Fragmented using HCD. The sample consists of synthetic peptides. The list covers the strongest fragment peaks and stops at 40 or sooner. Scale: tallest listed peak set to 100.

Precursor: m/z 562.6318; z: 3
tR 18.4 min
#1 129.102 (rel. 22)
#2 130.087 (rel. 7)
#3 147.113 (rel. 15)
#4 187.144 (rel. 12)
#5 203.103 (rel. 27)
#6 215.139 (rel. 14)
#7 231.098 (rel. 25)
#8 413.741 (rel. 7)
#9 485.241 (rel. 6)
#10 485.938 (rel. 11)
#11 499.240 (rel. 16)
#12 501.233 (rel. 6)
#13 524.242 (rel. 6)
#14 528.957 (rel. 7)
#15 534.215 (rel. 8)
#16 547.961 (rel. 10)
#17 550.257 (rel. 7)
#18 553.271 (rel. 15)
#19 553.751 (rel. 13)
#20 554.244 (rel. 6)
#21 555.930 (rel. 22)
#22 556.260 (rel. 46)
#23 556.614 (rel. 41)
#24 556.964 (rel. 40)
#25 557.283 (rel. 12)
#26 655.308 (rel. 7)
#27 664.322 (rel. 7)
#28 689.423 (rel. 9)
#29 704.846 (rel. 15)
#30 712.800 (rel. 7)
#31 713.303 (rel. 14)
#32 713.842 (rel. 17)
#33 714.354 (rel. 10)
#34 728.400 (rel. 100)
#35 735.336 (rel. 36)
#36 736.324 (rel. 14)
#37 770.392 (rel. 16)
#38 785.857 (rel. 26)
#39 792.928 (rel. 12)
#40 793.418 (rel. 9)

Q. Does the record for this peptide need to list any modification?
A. No modification to report.

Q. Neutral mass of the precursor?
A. 1684.874 Da, found by subtracting 1.00728 from the m/z and multiplying the difference by 3.

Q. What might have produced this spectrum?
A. TEGSERSLHQTTVIK [99%]

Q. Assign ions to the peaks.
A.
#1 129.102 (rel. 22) [y1-H2O]
#2 130.087 (rel. 7) [y1-NH3]
#3 147.113 (rel. 15) [y1]
#4 187.144 (rel. 12) [unknown]
#5 203.103 (rel. 27) [a2]
#6 215.139 (rel. 14) [unknown]
#7 231.098 (rel. 25) [b2]
#8 413.741 (rel. 7) [y7++]
#9 485.241 (rel. 6) [unknown]
#10 485.938 (rel. 11) [y13+++]
#11 499.240 (rel. 16) [b9++]
#12 501.233 (rel. 6) [unknown]
#13 524.242 (rel. 6) [unknown]
#14 528.957 (rel. 7) [unknown]
#15 534.215 (rel. 8) [unknown]
#16 547.961 (rel. 10) [unknown]
#17 550.257 (rel. 7) [unknown]
#18 553.271 (rel. 15) [unknown]
#19 553.751 (rel. 13) [unknown]
#20 554.244 (rel. 6) [unknown]
#21 555.930 (rel. 22) [unknown]
#22 556.260 (rel. 46) [unknown]
#23 556.614 (rel. 41) [unknown]
#24 556.964 (rel. 40) [precursor-NH3+++]
#25 557.283 (rel. 12) [unknown]
#26 655.308 (rel. 7) [b12-H2O++]
#27 664.322 (rel. 7) [b12++]
#28 689.423 (rel. 9) [y6]
#29 704.846 (rel. 15) [b13-H2O++]
#30 712.800 (rel. 7) [unknown]
#31 713.303 (rel. 14) [unknown]
#32 713.842 (rel. 17) [b13++]
#33 714.354 (rel. 10) [unknown]
#34 728.400 (rel. 100) [y13++]
#35 735.336 (rel. 36) [unknown]
#36 736.324 (rel. 14) [unknown]
#37 770.392 (rel. 16) [b14++]
#38 785.857 (rel. 26) [unknown]
#39 792.928 (rel. 12) [y14++]
#40 793.418 (rel. 9) [unknown]